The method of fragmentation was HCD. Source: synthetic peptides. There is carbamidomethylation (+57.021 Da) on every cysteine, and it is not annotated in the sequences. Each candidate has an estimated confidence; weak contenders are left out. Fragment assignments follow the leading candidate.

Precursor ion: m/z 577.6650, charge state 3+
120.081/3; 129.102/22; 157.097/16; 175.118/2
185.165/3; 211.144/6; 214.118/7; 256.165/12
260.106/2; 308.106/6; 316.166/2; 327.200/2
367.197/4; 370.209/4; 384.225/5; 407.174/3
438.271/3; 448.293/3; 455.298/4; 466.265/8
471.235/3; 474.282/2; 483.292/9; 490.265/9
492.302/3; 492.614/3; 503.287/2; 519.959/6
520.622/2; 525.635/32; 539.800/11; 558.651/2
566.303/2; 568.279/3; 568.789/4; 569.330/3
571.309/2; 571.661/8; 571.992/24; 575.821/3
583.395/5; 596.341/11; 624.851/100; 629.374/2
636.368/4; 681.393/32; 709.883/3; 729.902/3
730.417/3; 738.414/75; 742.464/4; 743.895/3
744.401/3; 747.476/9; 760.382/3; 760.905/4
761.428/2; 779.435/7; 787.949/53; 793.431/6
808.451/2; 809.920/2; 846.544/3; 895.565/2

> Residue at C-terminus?
Arginine, symbol R.

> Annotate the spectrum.
ion	m/z
y(1)	175.118
y(3)	474.282
y(7)++	490.265
y(8)++	539.800
y(9)++	596.341
y(10)++	624.851
y(11)++	681.393
y(12)++	738.414
y(12)+++	492.614
y(13)++	787.949
y(13)+++	525.635
b(2)	157.097
b(3)	256.165
b(4)	370.209
b(5)	483.292
y(12)-NH3++	729.902
y(13)-NH3++	779.435
b(5)-NH3	466.265
b(7)-NH3	636.368
a(2)	129.102
a(5)	455.298
precursor-H2O+++	571.661
precursor-NH3+++	571.992
internal-VN	214.118
internal-VNL	327.200
internal-VNLG	384.225

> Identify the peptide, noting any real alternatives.
GVVNLGLVPRHDWLR - 99%